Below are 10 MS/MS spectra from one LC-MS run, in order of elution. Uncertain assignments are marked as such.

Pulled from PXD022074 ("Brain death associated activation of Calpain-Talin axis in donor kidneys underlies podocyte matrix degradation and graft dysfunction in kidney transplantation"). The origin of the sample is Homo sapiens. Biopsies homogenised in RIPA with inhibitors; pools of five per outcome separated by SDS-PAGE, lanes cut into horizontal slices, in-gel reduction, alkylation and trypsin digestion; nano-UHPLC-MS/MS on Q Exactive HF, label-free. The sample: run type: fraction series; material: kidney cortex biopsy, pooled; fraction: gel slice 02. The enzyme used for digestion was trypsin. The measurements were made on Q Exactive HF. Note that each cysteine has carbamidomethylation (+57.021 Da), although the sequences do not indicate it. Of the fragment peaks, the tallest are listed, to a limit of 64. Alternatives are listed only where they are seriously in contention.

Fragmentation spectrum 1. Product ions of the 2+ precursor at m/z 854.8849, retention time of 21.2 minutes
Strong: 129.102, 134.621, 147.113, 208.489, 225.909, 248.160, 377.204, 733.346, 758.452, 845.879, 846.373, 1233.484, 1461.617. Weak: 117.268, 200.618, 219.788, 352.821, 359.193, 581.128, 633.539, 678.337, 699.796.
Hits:
  QREENSSEASDVETK, 90%
PTMs: none | Mass error: +0.3 ppm | From protein: Nesprin-2 (SYNE2, Q8WXH0) | Location: 3215-3229 | Protein's organism: Homo sapiens | Neutral mass: 1707.755 Da | Order not shown by the fragments: Q1-A9, S10-D11
Assigned peaks: {"147.113": "y1", "248.160": "y2", "377.204": "y3", "678.337": "y6", "1233.484": "b11", "1461.617": "b13", "129.102": "y1-18", "359.193": "y3-18", "845.879": "precursor-18^2", "846.373": "precursor-17^2"}

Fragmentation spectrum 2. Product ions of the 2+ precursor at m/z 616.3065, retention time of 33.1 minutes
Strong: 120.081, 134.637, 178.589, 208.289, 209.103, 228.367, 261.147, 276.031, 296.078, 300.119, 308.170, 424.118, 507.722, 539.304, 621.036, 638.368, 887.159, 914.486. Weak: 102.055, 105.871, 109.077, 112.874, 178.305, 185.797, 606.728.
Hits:
  TSEEFVHINR, 90%
PTMs: none | Mass error: -0.7 ppm | From protein: Lipopolysaccharide-responsive and beige-like anchor protein (LRBA, P50851) | Location: 2399-2408 | Protein's organism: Homo sapiens | Neutral mass: 1230.598 Da | Order not shown by the fragments: T1-E3, E4-F5, H7-R10
Assigned peaks: {"539.304": "y4", "638.368": "y5", "914.486": "y7", "300.119": "b3-18", "102.055": "E immonium", "120.081": "F immonium"}

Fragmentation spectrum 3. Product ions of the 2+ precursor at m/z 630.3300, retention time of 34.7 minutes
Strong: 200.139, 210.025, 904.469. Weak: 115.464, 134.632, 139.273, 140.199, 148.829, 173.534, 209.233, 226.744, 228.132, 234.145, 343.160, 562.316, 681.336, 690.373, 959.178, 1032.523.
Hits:
  NIQDVQSQISK, 90%
PTMs: none | Mass error: -5.0 ppm | From protein: Nesprin-2 (SYNE2, Q8WXH0) | Location: 1442-1452 | Protein's organism: Homo sapiens | Neutral mass: 1258.645 Da | Order not shown by the fragments: N1-I2, D4-V5, S7-I9, S10-K11
Assigned peaks: {"234.145": "y2", "562.316": "y5", "690.373": "y6", "904.469": "y8", "1032.523": "y9", "228.132": "b2", "200.139": "a2", "343.160": "internal-QDV"}

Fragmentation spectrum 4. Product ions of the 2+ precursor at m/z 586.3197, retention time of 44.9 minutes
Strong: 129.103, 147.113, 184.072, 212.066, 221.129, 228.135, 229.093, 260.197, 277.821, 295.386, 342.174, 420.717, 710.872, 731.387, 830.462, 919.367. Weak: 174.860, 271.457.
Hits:
  NNLVQEVDLK, 99%
PTMs: none | Mass error: +0.3 ppm | From protein: Low-density lipoprotein receptor-related protein 2 (LRP2, P98164) | Location: 4128-4137 | Protein's organism: Homo sapiens | Neutral mass: 1170.625 Da | Order not shown by the fragments: Q5-D8
Assigned peaks: {"147.113": "y1", "260.197": "y2", "731.387": "y6", "830.462": "y7", "229.093": "b2", "342.174": "b3", "129.103": "y1-18", "212.066": "b2-17", "228.135": "internal-NL"}

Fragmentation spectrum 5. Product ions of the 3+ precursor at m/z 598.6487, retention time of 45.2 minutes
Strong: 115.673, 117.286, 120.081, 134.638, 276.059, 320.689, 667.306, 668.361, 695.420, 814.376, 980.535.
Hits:
  SSVHANAFPSTPVNPLR, 60%
Neutral mass: 1792.924 Da
Assigned peaks: {"695.420": "y6", "980.535": "y9", "667.306": "b7", "814.376": "b8", "120.081": "F immonium"}

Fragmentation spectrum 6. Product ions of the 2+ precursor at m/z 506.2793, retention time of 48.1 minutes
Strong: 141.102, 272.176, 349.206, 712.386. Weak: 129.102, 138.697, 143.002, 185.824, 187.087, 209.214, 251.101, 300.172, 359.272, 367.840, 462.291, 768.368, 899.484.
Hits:
  LWSYLTTK, 90%
PTMs: none | Mass error: +0.4 ppm | From protein: Inter-alpha-trypsin inhibitor heavy chain H5 (ITIH5, Q86UX2) | Location: 576-583 | Protein's organism: Homo sapiens | Neutral mass: 1010.544 Da | Order not shown by the fragments: L1-W2, S3-Y4, T6-K8
Assigned peaks: {"349.206": "y3", "462.291": "y4", "712.386": "y6", "300.172": "b2", "129.102": "y1-18", "272.176": "a2"}

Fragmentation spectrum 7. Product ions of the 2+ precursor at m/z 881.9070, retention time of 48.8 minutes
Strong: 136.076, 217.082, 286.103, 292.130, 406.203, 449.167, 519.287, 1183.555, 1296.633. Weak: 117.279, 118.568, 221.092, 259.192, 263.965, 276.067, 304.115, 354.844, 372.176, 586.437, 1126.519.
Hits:
  SESYIGGNCYILSGSR, 90%
PTMs: only the fixed ones | Mass error: +0.1 ppm | From protein: Lipopolysaccharide-responsive and beige-like anchor protein (LRBA, P50851) | Location: 2647-2662 | Protein's organism: Homo sapiens | Neutral mass: 1761.799 Da | Order not shown by the fragments: S1-E2, G7-I11, S13-R16
Assigned peaks: {"406.203": "y4", "519.287": "y5", "1126.519": "y10", "1183.555": "y11", "1296.633": "y12", "217.082": "b2", "304.115": "b3", "286.103": "b3-18", "449.167": "b4-18", "136.076": "Y immonium"}

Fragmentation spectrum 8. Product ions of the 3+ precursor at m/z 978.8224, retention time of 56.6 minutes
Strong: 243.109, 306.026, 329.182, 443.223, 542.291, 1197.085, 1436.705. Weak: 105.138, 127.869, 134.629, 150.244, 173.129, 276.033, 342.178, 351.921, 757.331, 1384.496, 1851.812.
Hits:
  SIQNVPESSGAVETVPAFQEITSMKER, 60%
Neutral mass: 2933.445 Da
Assigned peaks: {"1436.705": "y12", "1197.085": "y22^2", "329.182": "b3", "443.223": "b4", "542.291": "b5", "173.129": "a2", "243.109": "internal-QN", "342.178": "internal-QNV"}

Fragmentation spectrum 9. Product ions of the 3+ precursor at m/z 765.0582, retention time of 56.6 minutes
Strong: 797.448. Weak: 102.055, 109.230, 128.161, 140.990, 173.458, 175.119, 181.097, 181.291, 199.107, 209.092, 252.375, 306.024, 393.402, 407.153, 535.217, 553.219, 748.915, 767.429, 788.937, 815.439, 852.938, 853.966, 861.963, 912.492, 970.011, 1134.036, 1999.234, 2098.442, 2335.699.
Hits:
  EPENTEPPTVIRDNINWLR, 90%
PTMs: none | Mass error: +1.3 ppm | From protein: Low-density lipoprotein receptor-related protein 2 (LRP2, P98164) | Location: 2306-2324 | Protein's organism: Homo sapiens | Neutral mass: 2292.153 Da | Order not shown by the fragments: E1-N4, P8-D13, N14-L18
Assigned peaks: {"175.119": "y1", "815.439": "y6", "748.915": "y12^2", "797.448": "y13^2", "861.963": "y14^2", "912.492": "y15^2", "788.937": "y13-17^2", "209.092": "b2-18", "553.219": "b5-18", "102.055": "a1", "199.107": "a2"}

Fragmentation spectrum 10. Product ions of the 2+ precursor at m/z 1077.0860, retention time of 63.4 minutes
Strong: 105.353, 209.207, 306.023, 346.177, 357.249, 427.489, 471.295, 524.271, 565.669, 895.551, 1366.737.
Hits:
  FPTLTNINENNPTLLNPIK, 90%
PTMs: none | Mass error: +2.1 ppm | From protein: NADH-ubiquinone oxidoreductase chain 5 (MT-ND5, P03915) | Location: 437-455 | Protein's organism: Homo sapiens | Neutral mass: 2152.157 Da | Order not shown by the fragments: F1-T3, L4-I7, N8-N11, P12-L15, P17-K19
Assigned peaks: {"357.249": "y3", "471.295": "y4", "895.551": "y8", "1366.737": "y12", "346.177": "b3"}